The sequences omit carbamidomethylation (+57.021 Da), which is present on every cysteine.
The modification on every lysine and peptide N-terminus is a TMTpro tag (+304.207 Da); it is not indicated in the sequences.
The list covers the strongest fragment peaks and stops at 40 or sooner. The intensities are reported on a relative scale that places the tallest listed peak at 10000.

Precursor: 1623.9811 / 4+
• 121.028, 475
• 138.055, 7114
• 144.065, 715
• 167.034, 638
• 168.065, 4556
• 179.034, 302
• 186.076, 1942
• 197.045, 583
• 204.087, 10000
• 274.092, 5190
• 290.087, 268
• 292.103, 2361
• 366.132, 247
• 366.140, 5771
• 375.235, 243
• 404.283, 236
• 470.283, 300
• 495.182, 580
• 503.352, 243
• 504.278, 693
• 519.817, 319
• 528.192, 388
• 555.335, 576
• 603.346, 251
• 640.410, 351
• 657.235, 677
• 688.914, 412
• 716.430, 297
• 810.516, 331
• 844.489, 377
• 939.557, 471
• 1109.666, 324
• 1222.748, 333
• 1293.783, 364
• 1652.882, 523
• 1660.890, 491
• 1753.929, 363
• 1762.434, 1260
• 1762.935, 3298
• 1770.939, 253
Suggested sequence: VVHAVEVALATFNAESNGSYLQLVEISR plus an N-glycan near 3172 Da; its composition is open (confidence 0.90)
Precursor neutral mass: 6491.895 Da
Labelled peaks: {"375.235": "y(3)", "504.278": "y(4)", "603.346": "y(5)", "716.430": "y(6)", "844.489": "y(7)", "404.283": "b(1)", "503.352": "b(2)", "640.410": "b(3)", "810.516": "b(5)", "939.557": "b(6)", "470.283": "b(6)++", "519.817": "b(7)++", "1109.666": "b(8)", "555.335": "b(8)++", "1222.748": "b(9)", "1293.783": "b(10)", "688.914": "b(11)-H2O++", "138.055": "HexNAc fragment", "144.065": "HexNAc fragment", "168.065": "HexNAc-2H2O", "186.076": "HexNAc-H2O", "204.087": "HexNAc", "366.140": "HexHexNAc", "528.192": "Hex2HexNAc", "1660.890": "Y0++", "1762.434": "Y1++", "1762.935": "Y1++ 13C"}

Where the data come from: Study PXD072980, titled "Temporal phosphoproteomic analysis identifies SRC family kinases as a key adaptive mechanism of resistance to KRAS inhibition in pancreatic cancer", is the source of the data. The sample analysed here came from Homo sapiens. Sample details: strain: Panc 04.03; material: pancreatic cancer cells. Digestion was done with trypsin. Tandem mass spectra were obtained on Orbitrap Exploris 480 by means of HCD fragmentation.